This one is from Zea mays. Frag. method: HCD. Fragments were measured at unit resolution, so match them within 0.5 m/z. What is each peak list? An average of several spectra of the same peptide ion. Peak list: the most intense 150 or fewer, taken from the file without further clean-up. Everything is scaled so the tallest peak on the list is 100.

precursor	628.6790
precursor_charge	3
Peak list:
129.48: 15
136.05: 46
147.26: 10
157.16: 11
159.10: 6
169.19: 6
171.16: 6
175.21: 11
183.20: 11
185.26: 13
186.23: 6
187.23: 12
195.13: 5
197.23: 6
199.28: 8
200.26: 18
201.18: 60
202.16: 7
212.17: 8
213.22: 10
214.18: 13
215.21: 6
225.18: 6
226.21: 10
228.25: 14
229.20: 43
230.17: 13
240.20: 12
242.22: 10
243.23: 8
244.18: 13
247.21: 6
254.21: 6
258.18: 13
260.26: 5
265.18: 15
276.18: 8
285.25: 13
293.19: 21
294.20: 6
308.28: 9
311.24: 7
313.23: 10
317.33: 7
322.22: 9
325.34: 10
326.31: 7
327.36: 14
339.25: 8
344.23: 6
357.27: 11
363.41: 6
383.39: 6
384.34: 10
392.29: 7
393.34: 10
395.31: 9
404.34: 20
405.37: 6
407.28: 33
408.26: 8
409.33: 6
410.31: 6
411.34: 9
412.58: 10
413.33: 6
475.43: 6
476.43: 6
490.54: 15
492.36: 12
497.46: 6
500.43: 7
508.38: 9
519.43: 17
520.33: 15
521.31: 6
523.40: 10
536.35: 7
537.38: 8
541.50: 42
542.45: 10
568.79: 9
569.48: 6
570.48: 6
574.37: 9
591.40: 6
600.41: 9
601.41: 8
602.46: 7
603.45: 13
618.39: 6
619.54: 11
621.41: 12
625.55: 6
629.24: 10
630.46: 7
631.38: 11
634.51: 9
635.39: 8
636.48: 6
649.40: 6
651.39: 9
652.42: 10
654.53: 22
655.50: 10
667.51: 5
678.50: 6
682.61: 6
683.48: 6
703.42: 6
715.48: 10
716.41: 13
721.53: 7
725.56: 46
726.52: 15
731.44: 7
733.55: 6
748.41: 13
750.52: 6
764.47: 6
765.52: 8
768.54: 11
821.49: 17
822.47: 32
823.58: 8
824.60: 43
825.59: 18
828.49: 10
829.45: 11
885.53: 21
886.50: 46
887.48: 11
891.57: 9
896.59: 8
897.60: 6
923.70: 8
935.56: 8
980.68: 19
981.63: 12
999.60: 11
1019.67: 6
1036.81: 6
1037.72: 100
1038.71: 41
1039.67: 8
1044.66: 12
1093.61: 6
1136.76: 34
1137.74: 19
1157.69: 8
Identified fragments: 147.26 y1, 260.26 y2, 317.33 y3, 404.34 y4, 541.50 y5, 654.53 y6, 725.56 y7, 824.60 y8, 923.70 y9, 980.68 y10, 1037.72 y11, 519.43 y11 2+, 1136.76 y12, 625.55 y13 2+, 682.61 y14 2+, 828.49 y16 2+, 229.20 b2, 392.29 b3, 748.41 b6, 523.40 y5-H2O, 731.44 b6-NH3, 886.50 b8-H2O, 201.18 a2, 136.05 imm. Y, 405.37 y4 iso1, 542.45 y5 iso1, 655.50 y6 iso1, 726.52 y7 iso1, 825.59 y8 iso1, 981.63 y10 iso1, 1038.71 y11 iso1, 1137.74 y12 iso1
Rank 1: VEYENLVGGVVAIHSGLK - 99%
Theoretical neutral mass: 1883.0153 Da
Residues the ladder does not order: V1-E2